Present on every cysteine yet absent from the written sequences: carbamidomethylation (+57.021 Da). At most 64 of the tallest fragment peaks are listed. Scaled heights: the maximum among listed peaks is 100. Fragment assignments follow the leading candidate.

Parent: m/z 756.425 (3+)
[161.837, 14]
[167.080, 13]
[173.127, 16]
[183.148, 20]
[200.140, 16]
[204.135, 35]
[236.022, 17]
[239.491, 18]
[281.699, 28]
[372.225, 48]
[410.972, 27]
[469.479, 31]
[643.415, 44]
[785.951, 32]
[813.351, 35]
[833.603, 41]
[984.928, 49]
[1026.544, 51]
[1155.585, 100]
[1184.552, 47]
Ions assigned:
* 204.14 = y2 +GK
* 643.42 = y6
* 1026.54 = b9
* 1155.59 = b10 +E
Shortlist: {"IREILSNAEELEQVVQLVGK": 0.60}
Observed mass: 2266.253 Da

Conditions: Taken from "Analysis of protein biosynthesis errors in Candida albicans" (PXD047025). This sample is of Candida albicans origin. The sample: strain: T0; genotype: wild type; material: cells; medium: YPD; time: exponential phase (OD 1.0-1.5). Peptides were produced with trypsin as the protease. Mass spectrometer used: Q Exactive.